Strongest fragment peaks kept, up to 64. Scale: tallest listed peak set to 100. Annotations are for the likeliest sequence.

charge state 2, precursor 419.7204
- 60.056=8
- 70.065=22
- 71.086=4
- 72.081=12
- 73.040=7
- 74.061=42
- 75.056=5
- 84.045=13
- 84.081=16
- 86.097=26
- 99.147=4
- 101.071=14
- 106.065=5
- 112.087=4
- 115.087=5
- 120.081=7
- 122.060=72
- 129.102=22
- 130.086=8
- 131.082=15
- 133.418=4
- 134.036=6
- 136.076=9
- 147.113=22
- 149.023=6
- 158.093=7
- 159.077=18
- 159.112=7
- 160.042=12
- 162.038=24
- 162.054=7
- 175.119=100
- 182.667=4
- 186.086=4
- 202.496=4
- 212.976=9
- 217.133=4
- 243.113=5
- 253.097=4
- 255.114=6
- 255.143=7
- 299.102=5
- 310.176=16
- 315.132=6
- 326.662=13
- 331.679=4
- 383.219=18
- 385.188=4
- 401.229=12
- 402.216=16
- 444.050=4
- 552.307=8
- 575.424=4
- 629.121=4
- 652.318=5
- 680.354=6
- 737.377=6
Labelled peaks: 74.061 a1 | 86.097 imm(L/I) | 129.102 y1-H2O | 147.113 y1 | 159.077 b2 | 310.176 y2 | 84.081 imm(K-NH3) | 131.082 a2 | 101.071 imm(Q) | 84.045 imm(E-H2O) | 136.076 imm(Y) | 130.086 y1-NH3 | 552.307 y4 | 737.377 y6 | 315.132 int GQE | 680.354 y5 | 331.679 y5-H2O^2
Putative peptide: TGQEIYK
Est. probability: 99%
Alternatives: -
PTMs: none
Monoisotopic mass: 837.4232 Da
Share of listed intensity explained: 35%
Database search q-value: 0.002
From protein: Rab5 GDP/GTP exchange factor (RABGEF1, O18973)
Protein positions: 153-159
Protein's organism: Bos taurus
Neutral mass: 837.426 Da
Order taken from the database: E4-I5

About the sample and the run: The sample material stems from Bos taurus. Experimental condition: strain: German Holstein; material: kidney cortex and medulla; medium: total mixed ration, 15% crude protein. Cleaved with trypsin. The mass spectrometer was Q Exactive HF.